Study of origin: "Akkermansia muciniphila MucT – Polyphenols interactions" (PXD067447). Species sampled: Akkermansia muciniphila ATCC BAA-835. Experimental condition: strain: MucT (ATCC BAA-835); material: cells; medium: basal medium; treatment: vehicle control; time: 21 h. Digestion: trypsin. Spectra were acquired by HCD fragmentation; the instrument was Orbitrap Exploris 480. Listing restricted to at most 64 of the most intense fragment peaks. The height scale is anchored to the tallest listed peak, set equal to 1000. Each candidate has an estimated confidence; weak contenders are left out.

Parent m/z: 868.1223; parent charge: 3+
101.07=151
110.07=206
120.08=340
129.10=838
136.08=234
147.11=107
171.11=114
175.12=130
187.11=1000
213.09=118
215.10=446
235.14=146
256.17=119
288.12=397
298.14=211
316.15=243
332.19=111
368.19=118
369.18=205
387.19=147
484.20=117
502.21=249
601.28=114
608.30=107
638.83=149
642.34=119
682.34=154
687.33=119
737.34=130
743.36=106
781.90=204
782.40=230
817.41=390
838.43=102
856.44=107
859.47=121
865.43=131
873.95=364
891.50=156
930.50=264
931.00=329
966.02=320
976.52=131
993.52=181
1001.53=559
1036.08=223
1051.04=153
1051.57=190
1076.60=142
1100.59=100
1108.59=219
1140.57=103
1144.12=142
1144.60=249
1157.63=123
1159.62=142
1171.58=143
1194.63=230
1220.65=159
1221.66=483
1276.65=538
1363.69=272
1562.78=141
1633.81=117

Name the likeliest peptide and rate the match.
DVTADVAALLAAQSPSVQKEFEQGK [confident]

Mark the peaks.
187.11: a2
129.10: y1-H2O
1001.53: y19(2+)
1276.65: y11
1221.66: b13-H2O
215.10: b2
288.12: internal TAD
817.41: y15(2+)
873.95: y16(2+)
120.08: imm(F)
931.00: y17(2+) iso1
966.02: y18(2+)
1363.69: y12
930.50: y17(2+)
502.21: b5
316.15: b3
1194.63: y23(2+)
782.40: y14(2+) iso1
1108.59: y21(2+)
298.14: b3-H2O
369.18: y6(2+)
781.90: y14(2+)
993.52: y8
682.34: y12(2+)
101.07: imm(Q)
638.83: y11(2+)
387.19: b4
1144.12: y22(2+)
1562.78: y14
865.43: y7
737.34: y6
256.17: internal AAL
1633.81: y15
484.20: b5-H2O
171.11: internal VA
601.28: b6
332.19: y3
856.44: b9
147.11: y1
608.30: y5
743.36: b8
838.43: b9-H2O